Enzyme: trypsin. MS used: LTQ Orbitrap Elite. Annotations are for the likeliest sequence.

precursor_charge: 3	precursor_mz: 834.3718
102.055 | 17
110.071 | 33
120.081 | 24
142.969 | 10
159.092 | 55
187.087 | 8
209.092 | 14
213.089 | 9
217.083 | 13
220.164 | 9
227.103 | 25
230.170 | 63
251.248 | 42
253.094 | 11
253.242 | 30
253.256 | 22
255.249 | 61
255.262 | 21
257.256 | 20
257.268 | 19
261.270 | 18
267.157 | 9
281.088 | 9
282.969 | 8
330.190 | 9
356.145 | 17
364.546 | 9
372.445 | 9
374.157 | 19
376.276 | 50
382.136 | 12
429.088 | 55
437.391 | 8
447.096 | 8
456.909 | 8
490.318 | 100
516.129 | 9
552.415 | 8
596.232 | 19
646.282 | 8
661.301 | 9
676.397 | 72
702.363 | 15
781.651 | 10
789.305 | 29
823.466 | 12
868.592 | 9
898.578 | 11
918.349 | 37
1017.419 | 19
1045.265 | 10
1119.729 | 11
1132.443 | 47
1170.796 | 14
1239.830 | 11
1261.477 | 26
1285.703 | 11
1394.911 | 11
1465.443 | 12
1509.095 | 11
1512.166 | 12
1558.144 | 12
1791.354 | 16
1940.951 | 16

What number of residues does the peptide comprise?
It contains 18 residues.

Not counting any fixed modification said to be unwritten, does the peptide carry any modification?
Yes, it is modified: acetylation on the N-terminus and a TMT 6/10/11-plex tag on K18.

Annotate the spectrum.
376.276 = y1 +K(tmt), 490.318 = y2 +N, 676.397 = y3 +W, 823.466 = y4 +F, 374.157 = b3 +(ac)-TTE, 789.305 = b6 +YHD, 918.349 = b7 +E, 1017.419 = b8 +V, 1132.443 = b9 +D, 1261.477 = b10 +E, 330.190 = y3-NH3++, 227.103 = b2-H2O, 356.145 = b3-H2O, 217.083 = internal ES, 253.094 = internal HD, 382.136 = internal HDE, 102.055 = immonium E, 110.071 = immonium H, 120.081 = immonium F, 159.092 = immonium W, 230.170 = intact tag

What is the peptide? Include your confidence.
(ac)-TTEYHDEVDEESNSFWNK(tmt) (99%)

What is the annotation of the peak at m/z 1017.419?
The ion at m/z 1017.419 is b8, corresponding to the first 8 residues (TTEYHDEV), charge 1+.

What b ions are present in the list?
b3, b6, b7, b8, b9 and b10.